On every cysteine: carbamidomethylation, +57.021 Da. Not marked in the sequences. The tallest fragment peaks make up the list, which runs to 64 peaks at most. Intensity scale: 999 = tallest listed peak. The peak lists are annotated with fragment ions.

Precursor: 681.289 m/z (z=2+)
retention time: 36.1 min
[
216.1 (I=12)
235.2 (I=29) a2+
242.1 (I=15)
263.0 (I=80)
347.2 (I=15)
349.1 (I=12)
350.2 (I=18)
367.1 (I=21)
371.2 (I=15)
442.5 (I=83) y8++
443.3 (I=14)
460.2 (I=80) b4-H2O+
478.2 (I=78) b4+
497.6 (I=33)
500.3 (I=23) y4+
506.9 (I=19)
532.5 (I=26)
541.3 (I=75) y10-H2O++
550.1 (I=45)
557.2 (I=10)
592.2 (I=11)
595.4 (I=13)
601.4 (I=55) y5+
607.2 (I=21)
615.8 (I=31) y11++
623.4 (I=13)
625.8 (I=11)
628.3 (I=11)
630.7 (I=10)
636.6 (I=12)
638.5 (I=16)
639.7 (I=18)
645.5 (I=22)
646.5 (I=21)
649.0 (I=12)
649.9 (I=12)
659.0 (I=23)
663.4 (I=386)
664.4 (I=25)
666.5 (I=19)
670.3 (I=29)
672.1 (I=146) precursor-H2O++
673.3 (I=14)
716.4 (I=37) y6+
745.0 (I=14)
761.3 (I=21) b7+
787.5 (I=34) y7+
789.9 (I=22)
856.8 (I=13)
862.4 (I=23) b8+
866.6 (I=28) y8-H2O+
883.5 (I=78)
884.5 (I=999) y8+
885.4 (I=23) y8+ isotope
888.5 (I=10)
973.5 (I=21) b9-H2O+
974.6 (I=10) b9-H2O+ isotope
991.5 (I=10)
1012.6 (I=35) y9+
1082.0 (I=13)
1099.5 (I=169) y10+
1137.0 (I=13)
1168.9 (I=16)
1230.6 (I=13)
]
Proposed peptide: MMSQPADTEEGR(+10)
Reliability: near certain, 99%
PTMs: a heavy SILAC label on R12
Chemical formula: C46[13C]6H86N12[15N]4O22S2
Theoretical neutral mass: 1360.5627 Da
Matched intensity: 62%
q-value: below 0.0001
Source protein: Uncharacterized hydrolase SAV2581 (SAV2581, Q99R57)
Residues: 176-187
Measured neutral mass: 1360.563 Da
Order taken from the database: E9-R12

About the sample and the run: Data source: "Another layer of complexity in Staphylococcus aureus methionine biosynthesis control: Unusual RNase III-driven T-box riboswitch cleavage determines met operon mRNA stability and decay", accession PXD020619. Taxon: Staphylococcus aureus subsp. aureus str. Newman. Proteolysis was carried out with trypsin. The experiment used CID for fragmentation. Fragments were measured at unit resolution, so match them within 0.5 m/z.